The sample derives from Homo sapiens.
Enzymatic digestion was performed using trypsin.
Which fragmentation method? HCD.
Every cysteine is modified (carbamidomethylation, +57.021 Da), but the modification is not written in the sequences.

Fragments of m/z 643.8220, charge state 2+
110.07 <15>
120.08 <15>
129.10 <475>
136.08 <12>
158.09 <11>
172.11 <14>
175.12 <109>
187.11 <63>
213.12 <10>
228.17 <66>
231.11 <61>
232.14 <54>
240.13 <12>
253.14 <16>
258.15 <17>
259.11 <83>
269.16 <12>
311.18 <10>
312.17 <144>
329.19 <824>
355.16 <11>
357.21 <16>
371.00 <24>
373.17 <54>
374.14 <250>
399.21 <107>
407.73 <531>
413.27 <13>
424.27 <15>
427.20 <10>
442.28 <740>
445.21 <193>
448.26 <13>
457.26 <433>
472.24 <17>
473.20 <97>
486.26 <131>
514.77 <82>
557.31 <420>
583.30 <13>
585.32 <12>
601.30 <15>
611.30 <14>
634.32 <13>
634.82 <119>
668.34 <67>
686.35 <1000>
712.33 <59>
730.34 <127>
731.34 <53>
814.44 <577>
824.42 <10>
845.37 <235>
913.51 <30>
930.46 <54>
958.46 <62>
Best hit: [Gln->pyro-Glu]-QFDVKEDIPGR - high
Calculated mass: 1285.6303 Da
Intensity explained: 90%
From protein: Mast cell carboxypeptidase A (CPA3, P15088)
Location: 103-113
Species: Homo sapiens
Observed mass: 1285.629 Da
Order taken from the database: Q1-F2
Peak identities:
175.12: y1
232.14: y2
329.19: y3
442.28: y4
557.31: y5
686.35: y6
814.44: y7
407.73: y7 2+
913.51: y8
457.26: y8 2+
514.77: y9 2+
259.11: b2
374.14: b3
473.20: b4
601.30: b5
730.34: b6
845.37: b7
958.46: b8
158.09: y1-NH3
311.18: y3-H2O
312.17: y3-NH3
424.27: y4-H2O
668.34: y6-H2O
399.21: y7-NH3 2+
448.26: y8-H2O 2+
712.33: b6-H2O
231.11: a2
445.21: a4
930.46: a8
634.82: p-H2O 2+
228.17: int(VK)
240.13: int(KE-H2O)
258.15: int(KE)
355.16: int(KED-H2O)
357.21: int(VKE)
373.17: int(KED)
472.24: int(DVKE)
486.26: int(KEDI)
120.08: immonium F